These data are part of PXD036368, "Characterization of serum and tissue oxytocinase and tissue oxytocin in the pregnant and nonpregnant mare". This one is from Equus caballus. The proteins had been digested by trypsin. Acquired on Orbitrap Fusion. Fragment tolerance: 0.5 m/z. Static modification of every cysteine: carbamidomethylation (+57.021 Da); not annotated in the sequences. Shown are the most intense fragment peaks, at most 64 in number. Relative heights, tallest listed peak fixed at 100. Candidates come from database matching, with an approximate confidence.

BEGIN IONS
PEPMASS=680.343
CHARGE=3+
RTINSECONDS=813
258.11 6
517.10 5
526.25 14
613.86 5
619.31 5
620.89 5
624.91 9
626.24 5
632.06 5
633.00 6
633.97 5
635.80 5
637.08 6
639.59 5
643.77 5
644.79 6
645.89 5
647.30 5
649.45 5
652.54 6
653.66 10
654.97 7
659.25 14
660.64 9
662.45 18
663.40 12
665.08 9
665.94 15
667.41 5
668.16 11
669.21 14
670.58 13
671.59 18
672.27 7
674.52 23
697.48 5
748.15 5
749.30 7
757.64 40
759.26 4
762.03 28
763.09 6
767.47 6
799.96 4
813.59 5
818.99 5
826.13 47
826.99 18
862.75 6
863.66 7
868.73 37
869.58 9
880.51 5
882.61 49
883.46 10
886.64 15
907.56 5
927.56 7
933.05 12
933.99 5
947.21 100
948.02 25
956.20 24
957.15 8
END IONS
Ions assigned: 637.08 is y10++, 757.64 is y13++ +PGS, 886.64 is y15++ +EE, 526.25 is b4, 767.47 is b7 +PGS, 880.51 is b8 +I, 697.48 is b12++, 762.03 is b13++ +E, 826.13 is b14++ +Q, 882.61 is b15++ +I, 947.21 is b16++ +E, 258.11 is y2-H2O, 671.59 is y11-H2O++, 674.52 is prec-H2O+++
Possible sequences:
1) (-17.03)-QREEPGSITQRQEQIEK | very high
PTMs: cyclisation to pyroglutamate on the N-terminus
Elemental formula: C84H139N27O32
Calculated mass: 2038.0079 Da
Bond coverage: 9 of 16
From protein: Spectrin alpha, erythrocytic 1 (SPTA1, F6ZK25)
Location: 1037-1053
Taxon: Equus caballus
Neutral mass: 2038.007 Da
Order not fixed by the main ion series: Q1-R2, P5-S7, T9-Q12